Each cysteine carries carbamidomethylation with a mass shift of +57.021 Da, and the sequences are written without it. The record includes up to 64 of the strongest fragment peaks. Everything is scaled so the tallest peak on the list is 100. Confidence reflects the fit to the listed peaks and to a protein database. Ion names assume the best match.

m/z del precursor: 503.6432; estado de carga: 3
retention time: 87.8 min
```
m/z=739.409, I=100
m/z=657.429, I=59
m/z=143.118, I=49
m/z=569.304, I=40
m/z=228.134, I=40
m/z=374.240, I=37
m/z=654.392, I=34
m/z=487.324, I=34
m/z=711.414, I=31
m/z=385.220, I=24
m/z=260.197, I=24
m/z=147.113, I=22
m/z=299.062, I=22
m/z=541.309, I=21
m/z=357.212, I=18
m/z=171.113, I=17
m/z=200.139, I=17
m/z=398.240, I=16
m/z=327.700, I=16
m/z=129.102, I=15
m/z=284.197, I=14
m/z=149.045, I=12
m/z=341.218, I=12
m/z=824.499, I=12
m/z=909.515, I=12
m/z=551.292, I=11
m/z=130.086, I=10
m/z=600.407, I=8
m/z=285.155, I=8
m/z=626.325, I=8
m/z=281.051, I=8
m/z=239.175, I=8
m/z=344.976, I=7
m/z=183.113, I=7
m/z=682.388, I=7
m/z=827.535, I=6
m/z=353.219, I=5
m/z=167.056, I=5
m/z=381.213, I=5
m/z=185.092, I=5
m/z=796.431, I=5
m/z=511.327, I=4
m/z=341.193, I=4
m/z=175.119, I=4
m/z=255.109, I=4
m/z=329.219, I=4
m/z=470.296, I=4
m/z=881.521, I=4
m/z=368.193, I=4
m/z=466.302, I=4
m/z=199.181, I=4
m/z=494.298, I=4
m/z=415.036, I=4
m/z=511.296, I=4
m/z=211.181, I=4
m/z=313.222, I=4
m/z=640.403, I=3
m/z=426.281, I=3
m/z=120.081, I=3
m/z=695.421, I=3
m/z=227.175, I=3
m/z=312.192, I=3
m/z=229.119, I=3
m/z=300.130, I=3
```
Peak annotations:
129.10  y1-H2O
130.09  y1-NH3
143.12  int IG-CO
147.11  y1
171.11  int IG
185.09  int PS
199.18  int LI-CO
200.14  int IN-CO
227.18  int LI
228.13  int IN
229.12  b2
260.20  y2
284.20  int IGI
285.16  b5^2
329.22  y6^2
341.19  int RPS
341.22  int LIN
357.21  y3-NH3
368.19  b3-NH3
374.24  y3
385.22  b3
398.24  int GLIN
470.30  y4-NH3
487.32  y4
541.31  a5
551.29  b5-H2O
569.30  b5
600.41  y5
640.40  y6-NH3
654.39  a6
657.43  y6
682.39  b6
711.41  a7
739.41  b7
827.54  y8
881.52  a9
909.52  b9
Proposed peptides: {"IDRPSIGIGLINLK": "near certain"}
Formula: C68H121N19O19
Calculated monoisotopic mass: 1507.9086 Da
Explained intensity: 81%
Bond coverage: 11 of 13
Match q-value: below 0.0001
Observed mass: 1507.908 Da
Order taken from the database: I1-D2, P4-S5

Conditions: Species of origin: Staphylococcus aureus. Experimental condition: strain: SA191REV (sequence type 239); material: cells; medium: LB. Protease for the digest: trypsin. Analysis was carried out on Q Exactive HF.